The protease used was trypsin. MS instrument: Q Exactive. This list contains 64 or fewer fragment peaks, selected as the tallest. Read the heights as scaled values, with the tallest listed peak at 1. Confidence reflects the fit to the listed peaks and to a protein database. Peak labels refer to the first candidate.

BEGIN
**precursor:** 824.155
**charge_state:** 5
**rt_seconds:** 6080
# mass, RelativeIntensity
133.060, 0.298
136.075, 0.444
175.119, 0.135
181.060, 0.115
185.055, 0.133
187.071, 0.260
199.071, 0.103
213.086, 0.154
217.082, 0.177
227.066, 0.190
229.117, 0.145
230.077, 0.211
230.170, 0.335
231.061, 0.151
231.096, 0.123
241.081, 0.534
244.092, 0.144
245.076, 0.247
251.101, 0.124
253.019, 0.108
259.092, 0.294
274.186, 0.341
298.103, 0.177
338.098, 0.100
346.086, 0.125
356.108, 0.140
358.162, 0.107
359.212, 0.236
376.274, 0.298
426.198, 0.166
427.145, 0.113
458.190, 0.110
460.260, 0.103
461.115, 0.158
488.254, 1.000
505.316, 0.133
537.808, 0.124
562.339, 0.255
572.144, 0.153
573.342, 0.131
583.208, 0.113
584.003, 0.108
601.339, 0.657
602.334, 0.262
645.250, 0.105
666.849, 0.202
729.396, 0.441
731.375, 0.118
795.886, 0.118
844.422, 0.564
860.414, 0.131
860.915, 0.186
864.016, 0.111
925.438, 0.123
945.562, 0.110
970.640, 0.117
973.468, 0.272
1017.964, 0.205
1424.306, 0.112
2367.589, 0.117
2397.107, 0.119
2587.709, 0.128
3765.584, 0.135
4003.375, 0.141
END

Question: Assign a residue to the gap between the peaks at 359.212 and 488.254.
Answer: The gap amounts to 129.042; the matching residue is glutamate (E) at residue mass 129.043.

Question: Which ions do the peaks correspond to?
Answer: 136.075 [immonium Y] | 187.071 [internal EG] | 217.082 [internal DE-CO] | 227.066 [internal DE-H2O] | 229.117 [internal VE] | 230.170 [intact tag] | 231.061 [internal DD] | 231.096 [internal EE-CO] | 241.081 [internal EE-H2O] | 244.092 [internal QD] | 245.076 [internal DE] | 259.092 [internal EE] | 346.086 [internal DDD] | 358.162 [internal VEE] | 359.212 [b1] | 376.274 [y1] | 460.260 [a2] | 461.115 [internal DDDD] | 488.254 [b2] | 505.316 [y2] | 537.808 [y8²⁺] | 562.339 [y3] | 573.342 [a3] | 601.339 [b3] | 602.334 [y9²⁺] | 666.849 [y10²⁺] | 729.396 [b4] | 731.375 [y11²⁺] | 795.886 [y12²⁺] | 844.422 [b5] | 860.414 [y13²⁺] | 860.915 [y13²⁺ iso1] | 945.562 [y7] | 973.468 [b6] | 1017.964 [y16²⁺]

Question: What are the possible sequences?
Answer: [+229.1629]-EEIQDEEDDDDYVEEGEEEEEEEEGGLRGEK[+229.1629] (99%)

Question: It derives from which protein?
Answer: Acidic leucine-rich nuclear phosphoprotein 32 family member E (ANP32E, Q9BTT0), residues 224 to 254.

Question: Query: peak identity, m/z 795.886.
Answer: m/z 795.886 is identified as y12²⁺, representing the last 12 residues (EEEEEGGLRGEK), charge 2+.